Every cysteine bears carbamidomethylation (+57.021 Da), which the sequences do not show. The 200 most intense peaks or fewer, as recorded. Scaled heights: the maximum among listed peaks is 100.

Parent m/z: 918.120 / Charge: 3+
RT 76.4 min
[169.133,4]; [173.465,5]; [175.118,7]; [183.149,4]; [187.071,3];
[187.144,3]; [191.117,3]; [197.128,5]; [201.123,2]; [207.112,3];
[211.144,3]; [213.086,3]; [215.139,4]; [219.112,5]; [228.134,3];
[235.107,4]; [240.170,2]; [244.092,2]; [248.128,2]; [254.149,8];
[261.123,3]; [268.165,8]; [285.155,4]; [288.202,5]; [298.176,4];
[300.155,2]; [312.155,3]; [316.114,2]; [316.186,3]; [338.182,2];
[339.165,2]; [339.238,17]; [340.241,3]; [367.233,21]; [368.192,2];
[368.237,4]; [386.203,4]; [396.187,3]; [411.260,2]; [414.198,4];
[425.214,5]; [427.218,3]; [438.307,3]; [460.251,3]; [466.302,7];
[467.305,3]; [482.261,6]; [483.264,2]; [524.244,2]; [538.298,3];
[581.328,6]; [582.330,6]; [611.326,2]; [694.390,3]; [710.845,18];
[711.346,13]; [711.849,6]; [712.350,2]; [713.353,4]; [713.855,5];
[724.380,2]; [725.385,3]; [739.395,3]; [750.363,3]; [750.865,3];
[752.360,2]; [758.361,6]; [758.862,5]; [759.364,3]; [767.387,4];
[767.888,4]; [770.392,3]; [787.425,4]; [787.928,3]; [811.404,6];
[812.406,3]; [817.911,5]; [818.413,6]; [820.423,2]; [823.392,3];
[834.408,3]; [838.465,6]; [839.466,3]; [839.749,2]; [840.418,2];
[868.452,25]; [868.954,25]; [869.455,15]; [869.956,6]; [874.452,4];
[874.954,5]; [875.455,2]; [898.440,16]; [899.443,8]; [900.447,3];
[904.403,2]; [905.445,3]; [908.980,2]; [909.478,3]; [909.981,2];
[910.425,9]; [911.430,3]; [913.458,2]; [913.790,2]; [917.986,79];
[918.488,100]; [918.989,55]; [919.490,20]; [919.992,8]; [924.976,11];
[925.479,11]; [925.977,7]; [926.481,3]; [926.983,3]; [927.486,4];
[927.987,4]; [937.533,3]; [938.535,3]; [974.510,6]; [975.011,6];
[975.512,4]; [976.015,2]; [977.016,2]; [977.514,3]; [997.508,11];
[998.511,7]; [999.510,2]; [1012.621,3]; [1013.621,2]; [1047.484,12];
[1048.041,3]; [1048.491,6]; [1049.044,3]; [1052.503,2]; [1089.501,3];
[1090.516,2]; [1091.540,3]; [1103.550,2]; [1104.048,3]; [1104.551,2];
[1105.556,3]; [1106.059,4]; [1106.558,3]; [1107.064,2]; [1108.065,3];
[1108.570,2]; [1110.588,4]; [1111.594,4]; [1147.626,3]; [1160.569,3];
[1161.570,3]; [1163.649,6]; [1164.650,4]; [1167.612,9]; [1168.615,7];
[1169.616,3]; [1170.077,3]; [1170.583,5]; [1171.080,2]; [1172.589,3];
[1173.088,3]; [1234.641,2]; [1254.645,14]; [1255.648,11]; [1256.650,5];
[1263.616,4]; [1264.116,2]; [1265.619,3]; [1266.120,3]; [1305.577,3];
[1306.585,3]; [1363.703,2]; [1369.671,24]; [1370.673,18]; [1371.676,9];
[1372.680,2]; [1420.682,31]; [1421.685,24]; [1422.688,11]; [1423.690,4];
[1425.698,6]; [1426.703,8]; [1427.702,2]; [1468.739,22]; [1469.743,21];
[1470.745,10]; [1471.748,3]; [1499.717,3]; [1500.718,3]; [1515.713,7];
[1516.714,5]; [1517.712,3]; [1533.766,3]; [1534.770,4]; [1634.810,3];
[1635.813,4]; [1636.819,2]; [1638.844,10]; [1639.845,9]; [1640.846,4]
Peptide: GGLGEEDFVTLTLPYIHSAYEGVER (confident, 99%)
Theoretical neutral mass: 2751.3392 Da
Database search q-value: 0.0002
Precursor neutral mass: 2751.338 Da
Order not fixed by the main ion series: G1-L3, P14-Y15, Y20-E21, G22-E24
Fragment matches: 1420.682 is y12 | 1421.685 is y12 iso1 | 710.845 is y12++ | 711.346 is y12++ iso1 | 1047.484 is y9 | 925.479 is y16++ iso1 | 924.976 is y16++ | 1422.688 is y12 iso2 | 910.425 is y8 | 925.977 is y16++ iso2 | 175.118 is y1 | 975.011 is y17++ iso1 | 974.510 is y17++ | 1048.491 is y9 iso1 | 818.413 is y14++ iso1 | 711.849 is y12++ iso2 | 1170.583 is y20++ iso1 | 874.954 is y15++ iso1 | 817.911 is y14++ | 298.176 is int TLT-H2O | 975.512 is y17++ iso2 | 874.452 is y15++ | 386.203 is y3-NH3 | 414.198 is b5 | 1534.770 is y13 iso1 | 1423.690 is y12 iso3 | 1106.059 is y19++ iso1 | 767.888 is y13++ iso1 | 767.387 is y13++ | 1635.813 is y14 iso1 | 285.155 is b4 | 1105.556 is y19++ | 1533.766 is y13 | 460.251 is y4 | 1634.810 is y14 | 1160.569 is y10 | 926.481 is y16++ iso3 | 911.430 is y8 iso1 | 1106.558 is y19++ iso2 | 1170.077 is y20++ | 396.187 is b5-H2O | 228.134 is b3 | 1161.570 is y10 iso1 | 823.392 is y7 | 1048.041 is y18++ | 316.186 is int TLT | 1107.064 is y19++ iso3 | 752.360 is y6 | 712.350 is y12++ iso3 | 1636.819 is y14 iso2 | 1171.080 is y20++ iso2 | 338.182 is int IHS | 316.114 is int GEE | 300.155 is int LGE | 904.403 is b9 | 524.244 is y9++ | 976.015 is y17++ iso3 | 875.455 is y15++ iso2

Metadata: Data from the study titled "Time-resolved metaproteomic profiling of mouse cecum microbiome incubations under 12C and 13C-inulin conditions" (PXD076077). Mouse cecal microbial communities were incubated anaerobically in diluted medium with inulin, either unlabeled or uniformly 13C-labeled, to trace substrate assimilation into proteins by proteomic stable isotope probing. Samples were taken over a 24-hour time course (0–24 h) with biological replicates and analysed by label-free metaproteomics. Digestion of the proteins employed trypsin. MS2 spectra: HCD, acquired on Orbitrap Fusion.